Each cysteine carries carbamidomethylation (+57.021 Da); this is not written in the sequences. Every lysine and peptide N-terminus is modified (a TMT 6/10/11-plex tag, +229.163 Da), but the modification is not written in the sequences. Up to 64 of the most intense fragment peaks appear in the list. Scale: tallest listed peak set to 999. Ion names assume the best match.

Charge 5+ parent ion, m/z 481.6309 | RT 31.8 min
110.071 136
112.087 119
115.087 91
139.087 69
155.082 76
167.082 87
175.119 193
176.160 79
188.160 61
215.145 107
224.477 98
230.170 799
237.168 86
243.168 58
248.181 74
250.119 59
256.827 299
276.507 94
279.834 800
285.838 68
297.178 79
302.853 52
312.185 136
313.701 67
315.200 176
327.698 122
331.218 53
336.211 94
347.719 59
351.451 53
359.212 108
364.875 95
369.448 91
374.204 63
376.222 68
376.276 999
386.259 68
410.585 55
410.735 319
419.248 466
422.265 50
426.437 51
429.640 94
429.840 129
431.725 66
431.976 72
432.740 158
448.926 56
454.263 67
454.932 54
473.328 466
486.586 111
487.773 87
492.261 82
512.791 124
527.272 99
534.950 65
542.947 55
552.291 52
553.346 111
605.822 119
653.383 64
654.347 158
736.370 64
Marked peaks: 112.087 imm. R-NH3 | 224.477 b3+++ | 230.170 intact tag | 237.168 y2++ | 256.827 b4+++ | 327.698 b3-NH3++ | 331.218 a1 | 336.211 b3++ | 359.212 b1 | 376.222 b4-NH3++ | 376.276 y1 | 419.248 b5-H3PO4++ | 473.328 y2
Assignment: ERRPS(+79.97)PGEM(+15.99)RDQS(+79.97)PK (0.90)
Error: +0.3 ppm
Explained intensity: 41%
Bond coverage: 5 of 14
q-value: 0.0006
Source protein: Phostensin (PPP1R18, Q6NYC8)

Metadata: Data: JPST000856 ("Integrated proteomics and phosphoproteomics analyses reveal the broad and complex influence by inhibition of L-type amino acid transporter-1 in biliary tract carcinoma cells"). Organism: Homo sapiens. The sample: strain: KKU-100; material: biliary tract cancer cells; extract: IMAC phosphopeptide enrichment. Proteins were subjected to digestion with trypsin. Spectra were acquired on Q Exactive.